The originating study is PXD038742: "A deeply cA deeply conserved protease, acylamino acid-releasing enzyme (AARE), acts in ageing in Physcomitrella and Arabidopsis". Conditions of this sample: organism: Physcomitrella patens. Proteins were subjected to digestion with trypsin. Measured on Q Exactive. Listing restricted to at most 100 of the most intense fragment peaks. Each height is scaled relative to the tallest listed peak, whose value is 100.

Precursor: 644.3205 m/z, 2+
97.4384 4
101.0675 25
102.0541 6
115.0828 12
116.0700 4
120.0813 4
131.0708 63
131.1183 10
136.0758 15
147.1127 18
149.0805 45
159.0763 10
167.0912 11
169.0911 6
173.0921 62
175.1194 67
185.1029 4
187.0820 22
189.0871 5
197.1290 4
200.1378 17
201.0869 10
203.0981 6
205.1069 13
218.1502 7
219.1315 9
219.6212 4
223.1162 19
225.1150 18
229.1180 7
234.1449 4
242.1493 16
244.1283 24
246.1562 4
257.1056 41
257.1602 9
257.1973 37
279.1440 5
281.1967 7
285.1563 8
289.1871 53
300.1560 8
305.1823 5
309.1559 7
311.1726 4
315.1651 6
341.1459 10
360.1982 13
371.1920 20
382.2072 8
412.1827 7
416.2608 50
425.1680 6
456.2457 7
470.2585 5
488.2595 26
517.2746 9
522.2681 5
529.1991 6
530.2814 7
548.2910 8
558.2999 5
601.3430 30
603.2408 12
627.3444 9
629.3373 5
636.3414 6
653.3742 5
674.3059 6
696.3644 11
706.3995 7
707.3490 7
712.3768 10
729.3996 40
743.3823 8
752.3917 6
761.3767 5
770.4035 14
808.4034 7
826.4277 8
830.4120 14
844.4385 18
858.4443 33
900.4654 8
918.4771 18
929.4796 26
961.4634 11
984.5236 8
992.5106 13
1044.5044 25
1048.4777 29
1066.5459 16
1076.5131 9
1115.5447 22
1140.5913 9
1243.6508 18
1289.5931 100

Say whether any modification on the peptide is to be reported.
Nope.

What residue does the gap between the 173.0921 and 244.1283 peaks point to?
The match is alanine (A): gap 71.0362, residue mass 71.0371.

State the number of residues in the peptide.
Number of residues: 12.

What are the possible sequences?
TAADAEQIQNAR, 0.99

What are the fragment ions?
[(175.1194, "y1"), (246.1562, "y2"), (360.1982, "y3"), (488.2595, "y4"), (601.3430, "y5"), (729.3996, "y6"), (858.4443, "y7"), (929.4796, "y8"), (1044.5044, "y9"), (1115.5447, "y10"), (173.0921, "b2"), (244.1283, "b3"), (712.3768, "y6-NH3"), (341.1459, "b4-H2O"), (412.1827, "b5-H2O"), (371.1920, "internal EQI"), (102.0541, "immonium E")]

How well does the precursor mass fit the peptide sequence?
Calculated m/z 644.3180 implies an error of +3.8 ppm.

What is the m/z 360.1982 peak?
Assignment for m/z 360.1982: y3, i.e. the last 3 residues (NAR), charge 1+.

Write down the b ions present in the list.
b2 and b3.

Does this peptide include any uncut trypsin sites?
None present.